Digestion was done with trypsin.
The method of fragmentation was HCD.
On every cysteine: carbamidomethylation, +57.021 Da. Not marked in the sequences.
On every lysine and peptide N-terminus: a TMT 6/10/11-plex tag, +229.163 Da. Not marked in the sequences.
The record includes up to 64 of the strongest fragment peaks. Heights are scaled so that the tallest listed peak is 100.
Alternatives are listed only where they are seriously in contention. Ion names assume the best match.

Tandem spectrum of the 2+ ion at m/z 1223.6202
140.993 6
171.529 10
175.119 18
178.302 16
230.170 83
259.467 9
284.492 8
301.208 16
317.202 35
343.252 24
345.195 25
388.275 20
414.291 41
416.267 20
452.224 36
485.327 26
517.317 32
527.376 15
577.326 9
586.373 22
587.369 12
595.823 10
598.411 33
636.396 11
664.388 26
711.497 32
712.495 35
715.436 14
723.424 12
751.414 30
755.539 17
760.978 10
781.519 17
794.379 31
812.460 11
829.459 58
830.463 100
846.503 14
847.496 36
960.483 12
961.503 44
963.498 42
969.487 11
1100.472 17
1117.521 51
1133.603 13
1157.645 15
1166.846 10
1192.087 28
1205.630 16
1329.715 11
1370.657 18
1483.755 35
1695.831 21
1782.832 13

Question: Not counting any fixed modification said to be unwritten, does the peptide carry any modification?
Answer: None to report.

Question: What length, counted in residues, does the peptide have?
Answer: 21 residues in total.

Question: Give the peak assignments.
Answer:
175.119  y1
230.170  tag ion
317.202  b1
388.275  a2
416.267  b2
452.224  y3
517.317  b3
664.388  b4
723.424  a5
751.414  b5
794.379  y7
830.463  b6-H2O
963.498  b7
1117.521  y10
1133.603  b9
1329.715  b11
1370.657  y13
1483.755  y14
1695.831  y16
1782.832  y17

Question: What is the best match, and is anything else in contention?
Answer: SVTFSPDLGPVPPEGLGDYNR
Certainty: very likely
Other candidates: none found

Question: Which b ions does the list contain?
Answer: b1, b2, b3, b4, b5, b7, b9 and b11.